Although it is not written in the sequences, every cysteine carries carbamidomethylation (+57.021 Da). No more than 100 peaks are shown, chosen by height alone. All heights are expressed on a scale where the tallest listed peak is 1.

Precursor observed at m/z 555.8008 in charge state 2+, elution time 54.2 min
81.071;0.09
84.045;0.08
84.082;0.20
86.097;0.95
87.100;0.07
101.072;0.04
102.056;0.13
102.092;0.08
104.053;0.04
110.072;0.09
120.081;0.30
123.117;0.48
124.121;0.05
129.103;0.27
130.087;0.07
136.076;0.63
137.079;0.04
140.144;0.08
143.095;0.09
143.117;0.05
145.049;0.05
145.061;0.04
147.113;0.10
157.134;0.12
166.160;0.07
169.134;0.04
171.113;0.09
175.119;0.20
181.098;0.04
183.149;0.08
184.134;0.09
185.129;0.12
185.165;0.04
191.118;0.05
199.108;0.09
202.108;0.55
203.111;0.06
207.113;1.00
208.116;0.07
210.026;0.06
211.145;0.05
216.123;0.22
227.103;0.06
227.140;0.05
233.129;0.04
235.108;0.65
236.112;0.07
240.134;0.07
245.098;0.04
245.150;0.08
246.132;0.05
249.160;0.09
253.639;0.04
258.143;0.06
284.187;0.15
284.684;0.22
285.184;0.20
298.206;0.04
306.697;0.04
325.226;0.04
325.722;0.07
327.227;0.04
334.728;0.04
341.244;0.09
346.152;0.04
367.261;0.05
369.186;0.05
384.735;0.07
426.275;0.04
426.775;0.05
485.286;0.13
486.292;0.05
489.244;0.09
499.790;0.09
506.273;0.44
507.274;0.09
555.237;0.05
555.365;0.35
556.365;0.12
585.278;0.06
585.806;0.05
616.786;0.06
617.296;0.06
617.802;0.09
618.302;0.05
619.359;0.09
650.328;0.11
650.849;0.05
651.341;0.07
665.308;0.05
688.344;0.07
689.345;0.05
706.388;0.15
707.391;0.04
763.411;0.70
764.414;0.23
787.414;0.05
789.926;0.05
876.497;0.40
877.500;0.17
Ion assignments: 207.113 = a2, 86.097 = immonium L/I, 763.411 = y7, 235.108 = b2, 136.076 = immonium Y, 506.273 = y4, 876.497 = y8, 764.414 = y7 isotope, 175.119 = y1, 877.500 = y8 isotope, 706.388 = y6, 619.359 = y5, 489.244 = y4-NH3, 507.274 = y4 isotope, 171.113 = int LG, 183.149 = int LP-CO, 87.100 = immonium L/I isotope, 240.134 = int LGS-H2O, 236.112 = b2 isotope, 208.116 = a2 isotope, 258.143 = int LGS, 211.145 = int LP, 143.117 = int LG-CO, 137.079 = immonium Y isotope, 707.391 = y6 isotope, 145.061 = int GS
Leading candidate: AYLGSLPAYR
Certainty: 0.99
Mods: none
Chemical formula: C52H79N13O14
Calculated mass: 1109.5869 Da
Share of listed intensity explained: 48%
Backbone bonds with an ion: 6 of 9
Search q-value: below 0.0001
Measured neutral mass: 1109.587 Da

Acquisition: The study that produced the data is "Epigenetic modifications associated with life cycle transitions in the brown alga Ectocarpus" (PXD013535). organism=Ectocarpus siliculosus. Sample conditions: strain: Ec32; material: histones from isolated nuclei; extract: acid-extracted histones, SDS-PAGE gel band, protease digest. Proteins were cut into peptides with trypsin. MS instrument: Q Exactive HF-X | fragmentation: HCD.